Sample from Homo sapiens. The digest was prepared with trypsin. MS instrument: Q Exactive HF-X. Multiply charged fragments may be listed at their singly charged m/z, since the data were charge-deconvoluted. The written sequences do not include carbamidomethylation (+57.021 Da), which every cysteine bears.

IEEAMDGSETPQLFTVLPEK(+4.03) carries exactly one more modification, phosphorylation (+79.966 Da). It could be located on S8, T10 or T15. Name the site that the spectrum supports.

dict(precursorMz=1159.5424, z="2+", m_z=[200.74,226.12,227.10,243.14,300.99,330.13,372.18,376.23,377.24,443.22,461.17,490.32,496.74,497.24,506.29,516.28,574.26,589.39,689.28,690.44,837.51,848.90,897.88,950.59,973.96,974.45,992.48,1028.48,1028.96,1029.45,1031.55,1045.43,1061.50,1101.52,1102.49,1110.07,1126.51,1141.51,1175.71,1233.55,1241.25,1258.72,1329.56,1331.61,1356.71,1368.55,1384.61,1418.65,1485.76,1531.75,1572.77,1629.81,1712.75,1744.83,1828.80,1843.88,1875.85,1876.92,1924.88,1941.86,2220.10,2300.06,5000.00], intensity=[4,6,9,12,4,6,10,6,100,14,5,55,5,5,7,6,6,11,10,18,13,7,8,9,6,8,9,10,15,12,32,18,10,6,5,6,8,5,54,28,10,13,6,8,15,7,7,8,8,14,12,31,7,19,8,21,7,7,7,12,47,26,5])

Site: T10. Peptide: IEEAMDGSET(+79.97)PQLFTVLPEK(+4.03). Modification at T10 explains y11 at 1356.71 and y12 at 1485.76; modification at S8 does not. Agreement with y6 at 690.44, y7 at 837.51 and y10 at 1175.71 is found for T10 but not for T15.

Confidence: near certain, 99%
Fragment annotation: 226.12 (int. PQ) | 227.10 (int. PE) | 243.14 (b2) | 330.13 (int. EEA) | 372.18 (b3) | 377.24 (y3) | 443.22 (b4) | 461.17 (int. EEAM) | 490.32 (y4) | 574.26 (b5) | 589.39 (y5) | 689.28 (b6) | 690.44 (y6) | 837.51 (y7) | 950.59 (y8) | 973.96 (y17++) | 1045.43 (b10-H3PO4) | 1175.71 (y10) | 1258.72 (y11-H3PO4) | 1356.71 (y11) | 1485.76 (y12) | 1572.77 (y13) | 1629.81 (y14) | 1744.83 (y15) | 1828.80 (b16) | 1843.88 (b17-H3PO4) | 1875.85 (y16) | 1941.86 (b17)